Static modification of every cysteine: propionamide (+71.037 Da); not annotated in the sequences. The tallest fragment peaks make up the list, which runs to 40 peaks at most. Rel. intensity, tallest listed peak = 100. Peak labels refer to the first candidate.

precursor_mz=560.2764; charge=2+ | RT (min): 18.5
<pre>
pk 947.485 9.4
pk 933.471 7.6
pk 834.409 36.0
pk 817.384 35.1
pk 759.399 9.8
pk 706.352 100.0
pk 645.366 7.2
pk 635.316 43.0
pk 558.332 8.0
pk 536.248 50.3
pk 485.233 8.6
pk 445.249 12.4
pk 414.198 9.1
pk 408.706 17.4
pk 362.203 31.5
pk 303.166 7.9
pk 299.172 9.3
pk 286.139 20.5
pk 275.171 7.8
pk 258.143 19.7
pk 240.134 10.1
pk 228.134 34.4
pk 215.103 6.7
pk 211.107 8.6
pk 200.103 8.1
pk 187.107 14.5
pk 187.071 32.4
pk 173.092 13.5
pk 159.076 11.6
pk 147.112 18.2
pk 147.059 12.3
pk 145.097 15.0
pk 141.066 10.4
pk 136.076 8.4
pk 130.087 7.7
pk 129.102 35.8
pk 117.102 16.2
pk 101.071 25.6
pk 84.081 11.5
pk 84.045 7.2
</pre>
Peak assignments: 147.112 is y1+ +K, 275.171 is y2+ +Q, 362.203 is y3+ +S, 536.248 is y4+ +C, 635.316 is y5+ +V, 706.352 is y6+ +A, 834.409 is y7+ +Q, 933.471 is y8+ +V, 187.071 is b2+ +AD, 286.139 is b3+ +V, 414.198 is b4+ +Q, 485.233 is b5+ +A, 129.102 is y1-H2O+, 130.087 is y1-NH3+, 817.384 is y7-NH3+, 408.706 is y7-H2O++, 159.076 is a2+, 258.143 is a3+, 187.107 is int DV-CO, 200.103 is int QA, 215.103 is int DV, 228.134 is int VQ, 299.172 is int VQA, 84.045 is imm Q-NH3, 84.081 is imm K-NH3, 101.071 is imm Q
Suggested sequence: ADVQAVCSQK, probability 99%
Modifications: only the fixed ones; Organism: Bos taurus; Precursor neutral mass: 1118.538 Da; Peptide ends: one end was not made by the enzyme

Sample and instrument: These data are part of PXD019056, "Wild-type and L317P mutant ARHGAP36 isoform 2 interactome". In terms of species, the sample is from Mus musculus. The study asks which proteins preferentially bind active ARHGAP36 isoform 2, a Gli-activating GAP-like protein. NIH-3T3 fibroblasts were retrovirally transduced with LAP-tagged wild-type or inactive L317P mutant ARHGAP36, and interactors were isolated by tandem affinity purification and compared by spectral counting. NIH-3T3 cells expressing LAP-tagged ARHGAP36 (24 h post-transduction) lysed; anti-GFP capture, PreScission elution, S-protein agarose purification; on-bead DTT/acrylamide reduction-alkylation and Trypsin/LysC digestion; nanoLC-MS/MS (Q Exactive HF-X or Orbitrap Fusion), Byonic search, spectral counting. Experimental condition: strain: NIH-3T3; material: fibroblast cells; treatment: retroviral transduction of ARHGAP36-LAP; time: 24 hours after transduction; medium: DMEM with 10% calf serum; extract: LAP tandem affinity purification (anti-GFP and S-protein beads), on-bead digest. Proteins were subjected to digestion with trypsin.